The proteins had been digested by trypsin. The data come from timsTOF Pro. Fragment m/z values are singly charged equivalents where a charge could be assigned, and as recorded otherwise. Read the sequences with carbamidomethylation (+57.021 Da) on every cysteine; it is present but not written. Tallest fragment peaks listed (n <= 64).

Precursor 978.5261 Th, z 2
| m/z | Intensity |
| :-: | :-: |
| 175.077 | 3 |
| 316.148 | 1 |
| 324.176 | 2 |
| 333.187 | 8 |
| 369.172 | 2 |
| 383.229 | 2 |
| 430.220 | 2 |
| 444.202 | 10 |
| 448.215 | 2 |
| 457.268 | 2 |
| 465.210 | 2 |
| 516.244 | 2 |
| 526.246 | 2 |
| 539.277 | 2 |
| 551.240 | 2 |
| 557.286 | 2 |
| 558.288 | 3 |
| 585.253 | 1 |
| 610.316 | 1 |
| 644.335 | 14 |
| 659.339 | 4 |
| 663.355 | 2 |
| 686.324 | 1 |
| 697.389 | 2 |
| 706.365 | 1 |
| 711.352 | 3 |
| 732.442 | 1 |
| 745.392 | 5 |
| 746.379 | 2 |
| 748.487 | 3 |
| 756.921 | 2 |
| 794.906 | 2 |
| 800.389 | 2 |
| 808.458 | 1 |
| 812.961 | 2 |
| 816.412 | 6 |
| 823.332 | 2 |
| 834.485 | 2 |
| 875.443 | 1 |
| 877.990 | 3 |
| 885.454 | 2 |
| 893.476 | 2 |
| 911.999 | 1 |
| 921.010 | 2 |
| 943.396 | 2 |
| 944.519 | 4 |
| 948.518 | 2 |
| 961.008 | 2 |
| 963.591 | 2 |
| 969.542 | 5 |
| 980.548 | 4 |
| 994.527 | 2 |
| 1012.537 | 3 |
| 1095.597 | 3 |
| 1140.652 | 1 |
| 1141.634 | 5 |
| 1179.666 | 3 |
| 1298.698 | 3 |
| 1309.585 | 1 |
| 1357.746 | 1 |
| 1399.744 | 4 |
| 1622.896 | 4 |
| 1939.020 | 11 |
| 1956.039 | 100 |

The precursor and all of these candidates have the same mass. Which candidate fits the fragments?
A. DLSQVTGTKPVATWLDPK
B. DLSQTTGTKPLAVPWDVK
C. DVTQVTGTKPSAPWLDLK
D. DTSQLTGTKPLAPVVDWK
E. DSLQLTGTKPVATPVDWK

Candidate E. Number of matched b and y ions: 6 for A, 5 for B, 5 for C, 3 for D and 15 for E.

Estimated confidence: almost certain, 99%
Ions assigned: 1956.039 -> precursor; 644.335 -> y5; 444.202 -> b4; 333.187 -> y2; 816.412 -> b8; 745.392 -> y6; 944.519 -> b9; 1399.744 -> y13; 1622.896 -> y15-H2O; 1012.537 -> y9; 1298.698 -> y12; 994.527 -> y9-H2O; 448.215 -> y3; 756.921 -> y14 2+; 921.010 -> y17 2+; 557.286 -> b5; 539.277 -> b5-H2O; 911.999 -> y17-H2O 2+; 316.148 -> b3; 1140.652 -> y10